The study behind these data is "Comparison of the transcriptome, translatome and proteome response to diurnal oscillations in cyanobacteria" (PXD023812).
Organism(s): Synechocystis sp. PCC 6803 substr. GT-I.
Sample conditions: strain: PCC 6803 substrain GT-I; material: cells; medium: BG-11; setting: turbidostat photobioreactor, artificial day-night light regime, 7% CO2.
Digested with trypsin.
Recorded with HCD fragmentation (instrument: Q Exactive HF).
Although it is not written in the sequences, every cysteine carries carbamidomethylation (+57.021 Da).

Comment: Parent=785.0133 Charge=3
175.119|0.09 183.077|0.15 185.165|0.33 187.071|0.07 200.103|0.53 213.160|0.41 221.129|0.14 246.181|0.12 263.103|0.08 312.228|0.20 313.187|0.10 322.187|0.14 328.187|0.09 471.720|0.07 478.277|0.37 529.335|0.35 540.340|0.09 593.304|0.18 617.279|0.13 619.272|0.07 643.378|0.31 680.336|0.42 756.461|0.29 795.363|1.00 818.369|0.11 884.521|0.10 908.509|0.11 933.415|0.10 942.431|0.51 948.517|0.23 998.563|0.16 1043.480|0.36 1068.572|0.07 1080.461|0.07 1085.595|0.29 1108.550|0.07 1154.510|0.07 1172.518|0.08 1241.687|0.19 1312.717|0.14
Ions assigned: y(1) at 175.119 | b(2)-NH3 at 183.077 | int(GE) at 187.071 | b(2) at 200.103 | int(FD) at 263.103 | b(3) at 313.187 | y(2) at 322.187 | y(8)++ at 471.720 | y(4) at 478.277 | y(5) at 593.304 | y(6) at 680.336 | y(7) at 795.363 | b(8) at 818.369 | y(8) at 942.431 | y(9) at 1043.480 | b(10) at 1080.461 | y(10)-H2O at 1154.510 | y(10) at 1172.518
Best candidate: AQLGEGFDFDTETFN[Deamidated]SDGVFR
Posterior probability: 99%
Lower-ranked matches: -
Modified residues: deamidation on N15
Elemental formula: C104H145N25O38
Calculated mass: 2352.0182 Da
Precursor mass error: -0.1 ppm
Explained intensity: 52%
Backbone bonds with an ion: 13 of 20
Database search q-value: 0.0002
Taxon: Synechocystis sp.
Observed mass: 2352.018 Da